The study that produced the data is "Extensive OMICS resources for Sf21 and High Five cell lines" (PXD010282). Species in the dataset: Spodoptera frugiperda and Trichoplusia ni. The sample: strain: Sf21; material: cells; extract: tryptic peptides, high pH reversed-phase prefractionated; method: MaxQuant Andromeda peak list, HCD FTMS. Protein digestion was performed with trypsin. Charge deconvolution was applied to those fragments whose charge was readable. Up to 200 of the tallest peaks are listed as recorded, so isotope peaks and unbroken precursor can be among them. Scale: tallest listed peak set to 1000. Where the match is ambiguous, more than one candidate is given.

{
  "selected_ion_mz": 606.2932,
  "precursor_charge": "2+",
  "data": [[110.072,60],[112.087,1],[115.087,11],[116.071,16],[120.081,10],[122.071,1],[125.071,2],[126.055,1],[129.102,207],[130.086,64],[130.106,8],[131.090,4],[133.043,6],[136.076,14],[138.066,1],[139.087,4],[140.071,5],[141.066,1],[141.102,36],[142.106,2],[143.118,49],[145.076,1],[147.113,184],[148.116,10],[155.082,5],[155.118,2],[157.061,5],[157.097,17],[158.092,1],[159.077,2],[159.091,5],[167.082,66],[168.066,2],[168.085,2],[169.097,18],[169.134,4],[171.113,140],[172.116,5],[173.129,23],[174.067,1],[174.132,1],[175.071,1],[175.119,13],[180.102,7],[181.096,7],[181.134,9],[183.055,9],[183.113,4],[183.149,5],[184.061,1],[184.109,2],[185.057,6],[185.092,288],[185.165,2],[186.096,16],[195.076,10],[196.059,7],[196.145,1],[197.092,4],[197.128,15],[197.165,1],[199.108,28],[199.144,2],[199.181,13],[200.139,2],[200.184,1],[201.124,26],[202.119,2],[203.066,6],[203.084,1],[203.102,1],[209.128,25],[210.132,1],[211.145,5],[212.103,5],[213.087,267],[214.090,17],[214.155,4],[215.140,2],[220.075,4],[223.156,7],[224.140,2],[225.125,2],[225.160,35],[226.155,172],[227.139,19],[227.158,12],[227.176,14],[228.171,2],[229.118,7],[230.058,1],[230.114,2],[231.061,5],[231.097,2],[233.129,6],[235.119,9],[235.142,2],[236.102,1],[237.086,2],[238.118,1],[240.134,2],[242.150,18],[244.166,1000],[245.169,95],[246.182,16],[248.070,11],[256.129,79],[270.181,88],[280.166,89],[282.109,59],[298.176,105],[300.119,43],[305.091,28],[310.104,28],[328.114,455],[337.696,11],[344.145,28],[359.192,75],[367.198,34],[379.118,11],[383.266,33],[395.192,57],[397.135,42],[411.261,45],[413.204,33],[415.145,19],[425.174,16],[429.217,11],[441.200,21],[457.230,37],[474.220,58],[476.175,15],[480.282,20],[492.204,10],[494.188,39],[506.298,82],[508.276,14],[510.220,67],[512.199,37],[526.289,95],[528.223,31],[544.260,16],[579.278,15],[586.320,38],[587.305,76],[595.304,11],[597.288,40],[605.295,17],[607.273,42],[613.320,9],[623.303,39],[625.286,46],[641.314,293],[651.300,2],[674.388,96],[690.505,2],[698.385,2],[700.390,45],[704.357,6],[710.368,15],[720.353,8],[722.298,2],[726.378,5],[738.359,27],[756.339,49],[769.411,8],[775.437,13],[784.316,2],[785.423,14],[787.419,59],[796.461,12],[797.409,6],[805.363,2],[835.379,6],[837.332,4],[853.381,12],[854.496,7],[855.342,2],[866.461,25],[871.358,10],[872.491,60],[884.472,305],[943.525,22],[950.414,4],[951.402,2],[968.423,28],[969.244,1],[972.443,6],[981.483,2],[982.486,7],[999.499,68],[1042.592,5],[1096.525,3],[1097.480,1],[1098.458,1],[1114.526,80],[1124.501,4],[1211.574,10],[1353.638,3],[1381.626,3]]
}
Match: PDDPSLLDDPK
Match confidence: firm
Modifications: none | Elemental formula: C52H82N12O21 | Theoretical neutral mass: 1210.5717 Da | Matched intensity: 70% | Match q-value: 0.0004 | Residues whose order the peaks leave open: none
Peaks accounted for: y1-H2O 129.102; y1-NH3 130.086; y1-H2O M+1 130.106; y1-NH3 M+1 131.090; y1 147.113; y1 M+1 148.116; int(SL-CO) 173.129; int(SL-CO) M+1 174.132; int(SL-H2O) 183.113; a2 185.092; a2 M+1 186.096; b2-H2O 195.076; int(LL-CO) 199.181; int(LL-CO) M+1 200.184; int(SL) 201.124; int(DD-CO) 203.066; b2 213.087; b2 M+1 214.090; y2-H2O 226.155; y2-NH3 227.139; y2-H2O M+1 227.158; int(LL) 227.176; int(LD) 229.118; int(DD) 231.061; y2 244.166; y2 M+1 245.169; int(PSL-H2O) 280.166; int(PSL) 298.176; a3 300.119; b3-H2O 310.104; b3 328.114; int(LDD) 344.145; y3 359.192; int(PSLL) 411.261; int(DPSL) 413.204; int(DDPS) 415.145; int(LDDP) 441.200; int(LLDD) 457.230; y4 474.220; b5-H2O 494.188; b5 512.199; int(PSLLD) 526.289; y5 587.305; p-H2O^2 597.288; b6 625.286; int(PSLLDD) 641.314; y6 700.390; b7-H2O 720.353; y7-H2O 769.411; y7 787.419; b8-H2O 835.379; y8-H2O 866.461; y8 884.472; b9-H2O 950.414; b9 968.423; y9-H2O 981.483; y9 999.499; y10-H2O 1096.525; y10 1114.526; p 1211.574